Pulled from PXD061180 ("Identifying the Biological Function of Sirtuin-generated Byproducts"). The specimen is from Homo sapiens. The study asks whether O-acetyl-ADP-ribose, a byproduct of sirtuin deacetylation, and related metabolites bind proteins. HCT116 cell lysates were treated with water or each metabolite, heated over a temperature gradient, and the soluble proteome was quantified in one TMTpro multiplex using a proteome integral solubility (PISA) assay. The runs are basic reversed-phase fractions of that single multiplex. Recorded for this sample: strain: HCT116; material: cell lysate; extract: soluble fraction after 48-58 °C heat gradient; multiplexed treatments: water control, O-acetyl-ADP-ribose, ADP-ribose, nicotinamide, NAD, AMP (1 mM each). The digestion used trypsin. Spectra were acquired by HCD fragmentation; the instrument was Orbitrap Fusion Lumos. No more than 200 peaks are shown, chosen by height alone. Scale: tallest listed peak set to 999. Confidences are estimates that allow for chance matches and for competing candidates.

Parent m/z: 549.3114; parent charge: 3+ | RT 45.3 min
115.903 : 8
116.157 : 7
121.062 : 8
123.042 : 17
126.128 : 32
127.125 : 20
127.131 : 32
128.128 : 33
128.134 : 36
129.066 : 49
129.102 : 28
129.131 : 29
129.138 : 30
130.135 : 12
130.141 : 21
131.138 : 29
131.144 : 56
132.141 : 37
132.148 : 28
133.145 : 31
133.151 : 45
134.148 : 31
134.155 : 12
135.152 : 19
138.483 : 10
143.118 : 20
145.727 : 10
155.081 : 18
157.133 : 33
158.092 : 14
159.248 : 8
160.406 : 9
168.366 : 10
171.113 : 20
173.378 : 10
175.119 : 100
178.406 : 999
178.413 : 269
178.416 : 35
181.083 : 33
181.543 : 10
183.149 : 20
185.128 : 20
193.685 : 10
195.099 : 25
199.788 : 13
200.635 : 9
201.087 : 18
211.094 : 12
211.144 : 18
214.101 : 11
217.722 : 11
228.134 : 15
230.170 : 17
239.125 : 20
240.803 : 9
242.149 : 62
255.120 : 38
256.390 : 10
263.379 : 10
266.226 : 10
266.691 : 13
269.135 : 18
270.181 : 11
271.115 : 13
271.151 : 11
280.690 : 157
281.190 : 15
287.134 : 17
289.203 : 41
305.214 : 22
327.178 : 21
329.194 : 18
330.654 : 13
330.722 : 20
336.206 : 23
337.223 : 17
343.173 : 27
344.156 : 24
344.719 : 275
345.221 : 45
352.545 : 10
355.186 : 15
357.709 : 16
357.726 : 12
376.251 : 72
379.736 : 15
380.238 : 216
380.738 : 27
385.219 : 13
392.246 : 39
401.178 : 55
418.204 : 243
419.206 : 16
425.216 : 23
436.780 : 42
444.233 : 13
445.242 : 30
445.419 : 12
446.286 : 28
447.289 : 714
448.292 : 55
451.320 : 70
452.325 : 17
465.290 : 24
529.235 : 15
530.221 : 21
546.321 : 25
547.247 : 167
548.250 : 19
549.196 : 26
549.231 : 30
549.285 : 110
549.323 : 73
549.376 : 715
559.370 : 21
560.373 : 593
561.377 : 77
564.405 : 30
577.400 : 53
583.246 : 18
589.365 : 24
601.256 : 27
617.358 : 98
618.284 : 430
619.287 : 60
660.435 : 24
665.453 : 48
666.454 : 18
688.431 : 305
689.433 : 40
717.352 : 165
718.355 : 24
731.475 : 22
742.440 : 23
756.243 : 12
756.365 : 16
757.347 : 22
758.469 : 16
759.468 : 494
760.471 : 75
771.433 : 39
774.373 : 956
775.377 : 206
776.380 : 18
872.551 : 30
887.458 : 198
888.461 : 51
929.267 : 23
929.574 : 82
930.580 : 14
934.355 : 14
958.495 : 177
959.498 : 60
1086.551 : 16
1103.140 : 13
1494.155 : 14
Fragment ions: y1 +R (175.119); y4 +GGE (418.204); y5 +E (547.247); y6 +A (618.284); y7 +V (717.352); y8 +G (774.373); y9 +L (887.458); y9^2 (444.233); y10 +A (958.495); y11 +Q (1086.551); b1 +(tmtpro)-A (376.251); b2 +A (447.289); b3 +L (560.373); b4 +Q (688.431); b5 +A (759.468); b6 +L (872.551); b7 +G (929.574); y1-NH3 (158.092); y2-NH3 (287.134); y3-H2O (343.173); y3-NH3 (344.156); y4-NH3 (401.178); y5-H2O (529.235); y5-NH3 (530.221); y6-NH3 (601.256); y8-H2O (756.365); y8-NH3 (757.347); b5-NH3 (742.440); a4 (660.435); a5 (731.475); internal LG-CO (143.118); internal AL-CO (157.133); internal LG (171.113); internal AL (185.128); internal AE (201.087); internal GVA (228.134); internal LQ (242.149); internal LGV (270.181); tag ion (305.214); reporter (126.128); reporter (127.125); reporter (127.131); reporter (128.128); reporter (128.134); reporter (129.131); reporter (129.138); reporter (130.135); reporter (130.141); reporter (131.138); reporter (131.144); reporter (132.141); reporter (132.148); reporter (133.145); reporter (133.151); reporter (134.148); reporter (134.155); reporter (135.152); y4 13C (419.206); b2 13C (448.292); y5 13C (548.250); b3 13C (561.377); y6 13C (619.287); b4 13C (689.433); y7 13C (718.355); b5 13C (760.471); y8 13C (775.377); y8 13C2 (776.380); y9 13C (888.461); b7 13C (930.580); y10 13C (959.498)
Shortlist:
* (tmtpro)-AALQALGVAEGGER (99%)
Elemental formula: C64[13C]7H121N19[15N]2O23
Theoretical neutral mass: 1644.9120 Da
Error: +0.2 ppm
Matched intensity: 59%
From protein: Phosphatidylinositol 3-kinase regulatory subunit beta (PIK3R2, O00459)
Neutral mass: 1644.912 Da
Residues whose order the peaks leave open: G11-E13